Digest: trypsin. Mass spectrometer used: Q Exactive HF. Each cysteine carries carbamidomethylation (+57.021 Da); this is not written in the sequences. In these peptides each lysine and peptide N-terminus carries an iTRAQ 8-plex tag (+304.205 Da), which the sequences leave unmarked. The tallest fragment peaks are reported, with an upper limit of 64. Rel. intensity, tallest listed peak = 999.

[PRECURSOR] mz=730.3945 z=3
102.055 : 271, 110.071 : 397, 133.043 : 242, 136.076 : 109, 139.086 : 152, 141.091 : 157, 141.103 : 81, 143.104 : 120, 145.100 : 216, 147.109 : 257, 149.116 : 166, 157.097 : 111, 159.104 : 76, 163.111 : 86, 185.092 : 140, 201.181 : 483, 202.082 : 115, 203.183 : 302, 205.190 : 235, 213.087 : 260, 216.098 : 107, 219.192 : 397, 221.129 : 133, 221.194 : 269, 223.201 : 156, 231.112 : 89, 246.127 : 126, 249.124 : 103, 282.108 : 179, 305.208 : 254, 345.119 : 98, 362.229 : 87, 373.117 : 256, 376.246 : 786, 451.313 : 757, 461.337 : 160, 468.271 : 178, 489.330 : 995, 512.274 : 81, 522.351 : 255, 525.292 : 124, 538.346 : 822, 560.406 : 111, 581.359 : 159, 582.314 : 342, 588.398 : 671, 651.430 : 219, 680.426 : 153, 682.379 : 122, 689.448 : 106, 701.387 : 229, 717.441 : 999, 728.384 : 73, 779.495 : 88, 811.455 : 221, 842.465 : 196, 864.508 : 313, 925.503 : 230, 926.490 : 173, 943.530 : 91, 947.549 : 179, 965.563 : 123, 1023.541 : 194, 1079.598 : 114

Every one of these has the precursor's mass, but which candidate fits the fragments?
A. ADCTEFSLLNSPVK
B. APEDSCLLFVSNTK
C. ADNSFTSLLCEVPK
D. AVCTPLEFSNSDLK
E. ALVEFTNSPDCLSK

E

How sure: secure, 99%
Ions assigned: 102.055 is immonium E | 133.043 is immonium C(cam) | 157.097 is int SP-CO | 185.092 is int SP | 202.082 is int NS | 213.087 is int PD | 216.098 is int TN | 221.129 is int FT-CO | 231.112 is int FT-H2O | 249.124 is int FT | 305.208 is cleaved tag | 373.117 is int PDC | 376.246 is b1 | 451.313 is y1 | 461.337 is a2 | 489.330 is b2 | 512.274 is y6^2 | 538.346 is y2 | 560.406 is a3 | 588.398 is b3 | 651.430 is y3 | 689.448 is a4 | 717.441 is b4 | 811.455 is y4 | 864.508 is b5 | 926.490 is y5 | 947.549 is b6-H2O | 965.563 is b6 | 1023.541 is y6 | 1079.598 is b7